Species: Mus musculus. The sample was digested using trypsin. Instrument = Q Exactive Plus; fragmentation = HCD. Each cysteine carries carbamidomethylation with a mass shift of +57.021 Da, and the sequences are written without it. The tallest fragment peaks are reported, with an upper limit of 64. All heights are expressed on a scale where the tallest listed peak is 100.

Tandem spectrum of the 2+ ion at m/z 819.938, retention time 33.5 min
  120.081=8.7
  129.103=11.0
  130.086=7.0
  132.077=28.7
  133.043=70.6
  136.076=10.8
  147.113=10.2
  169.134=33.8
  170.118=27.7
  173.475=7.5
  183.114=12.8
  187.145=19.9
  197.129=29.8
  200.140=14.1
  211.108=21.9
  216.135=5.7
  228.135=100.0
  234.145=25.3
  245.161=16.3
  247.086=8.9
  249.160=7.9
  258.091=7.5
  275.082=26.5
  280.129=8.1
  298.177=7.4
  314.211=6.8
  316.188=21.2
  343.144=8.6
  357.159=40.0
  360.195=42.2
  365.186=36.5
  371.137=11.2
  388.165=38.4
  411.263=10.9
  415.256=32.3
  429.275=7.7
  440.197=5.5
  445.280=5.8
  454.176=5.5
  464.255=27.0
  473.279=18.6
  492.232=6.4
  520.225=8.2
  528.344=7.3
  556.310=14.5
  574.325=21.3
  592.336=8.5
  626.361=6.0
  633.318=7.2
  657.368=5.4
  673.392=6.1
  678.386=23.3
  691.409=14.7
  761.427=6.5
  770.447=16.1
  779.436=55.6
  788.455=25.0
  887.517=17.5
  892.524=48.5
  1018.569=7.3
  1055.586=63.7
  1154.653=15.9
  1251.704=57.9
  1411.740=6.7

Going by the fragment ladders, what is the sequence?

The precursor has m/z 819.938 and charge 2+, which gives a neutral mass of 1637.861 Da.

Beginning at water plus a proton (19.018), read the y ions from the C-terminus:
y1 147.113: +128.095 = K
y2 234.145: +87.032 = S
y3 365.186: +131.041 = M
y4 464.255: +99.069 = V
y? 678.386: +214.131 = a mass that would fit L/I + T
y? 779.436: +101.050 = T
y? 892.524: +113.088 = L/I
y? 1055.586: +163.062 = Y
y? 1154.653: +99.067 = V
y? 1251.704: +97.051 = P
y? 1411.740: +160.036 = C(+57.02)
Last y ion to whole peptide (MH+): 227.13 = a mass that would fit A + R, or L/I + N, or Q + V

b ions: N-terminus first, starting mass one proton (1.007):
b2 228.135: +227.128 = a mass that would fit A + R, or L/I + N, or Q + V
b3 388.165: +160.030 = C(+57.02)

So far the sequence reads <gap 227.128>CPVYLT<gap 214.131>VMSK, with masses in place of the unread parts. Each L may be isoleucine.

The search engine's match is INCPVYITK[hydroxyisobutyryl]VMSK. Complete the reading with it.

227.128 Da is IN, whose residues add up to 227.127.
214.131 Da is K[hydroxyisobutyryl], whose residues add up to 214.132.
Calculated mass 1637.852 Da; observed 1637.861 Da.

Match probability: 0.90
Assigned peaks:
y1-H2O	129.103
y1-NH3	130.086
imm C(cam)	133.043
imm Y	136.076
y1	147.113
internal PV-CO	169.134
internal PV	197.129
a2	200.140
b2-NH3	211.108
y2-H2O	216.135
b2	228.135
y2	234.145
internal NC-CO	247.086
internal CP	258.091
internal NC	275.082
internal TK[hydroxyisobutyryl]-H2O	298.177
internal K[hydroxyisobutyryl]V	314.211
internal TK[hydroxyisobutyryl]	316.188
internal CPV	357.159
internal PVY	360.195
y3	365.186
b3-NH3	371.137
b3	388.165
internal ITK[hydroxyisobutyryl]-H2O	411.263
internal TK[hydroxyisobutyryl]V	415.256
internal ITK[hydroxyisobutyryl]	429.275
y4	464.255
internal PVYI	473.279
internal CPVY	520.225
internal ITK[hydroxyisobutyryl]V	528.344
internal PVYIT	574.325
internal YITK[hydroxyisobutyryl]	592.336
y10++	626.361
y5	678.386
y6-H2O	761.427
y6	779.436
internal PVYITK[hydroxyisobutyryl]	788.455
y7	892.524
y8	1055.586
y9	1154.653
y10	1251.704
y11	1411.740